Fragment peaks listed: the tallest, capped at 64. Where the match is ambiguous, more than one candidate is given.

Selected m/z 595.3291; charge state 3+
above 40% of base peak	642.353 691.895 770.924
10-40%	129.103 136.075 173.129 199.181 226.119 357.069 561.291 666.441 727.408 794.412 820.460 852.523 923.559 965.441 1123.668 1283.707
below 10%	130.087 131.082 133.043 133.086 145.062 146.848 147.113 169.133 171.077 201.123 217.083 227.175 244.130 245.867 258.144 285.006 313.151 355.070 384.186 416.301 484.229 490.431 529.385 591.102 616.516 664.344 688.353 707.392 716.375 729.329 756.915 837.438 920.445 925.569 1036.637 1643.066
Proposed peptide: [+43.0058]-TVSAVC[+57.0215]SLAWHIRLK
Posterior probability: 99%
Matched intensity: 64%
Backbone bonds with an ion: 13 of 14
Neutral mass: 1782.965 Da
Peak assignments: 147.113 (y1 +K); 416.301 (y3 +RL); 529.385 (y4 +I); 666.441 (y5 +H); 852.523 (y6 +W); 923.559 (y7 +A); 1036.637 (y8 +L); 1123.668 (y9 +S); 1283.707 (y10 +C[+57.0215]); 642.353 (y10^2); 691.895 (y11^2 +V); 727.408 (y12^2 +A); 770.924 (y13^2 +S); 820.460 (y14^2 +V); 145.062 (b1 +[+43.0058]-T); 244.130 (b2 +V); 129.103 (y1-H2O); 130.087 (y1-NH3); 226.119 (b2-H2O); 313.151 (b3-H2O); 384.186 (b4-H2O); 173.129 (int SL-CO); 201.123 (int SL); 258.144 (int VSA); 133.043 (imm(C(cam)))

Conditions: Organism: Homo sapiens. Sample conditions: strain: U2OS; treatment: hydroxyurea; time: 2 h; extract: His10-SUMO-2 conjugate purification (denaturing). The digestion used trypsin. Precursors were fragmented using HCD.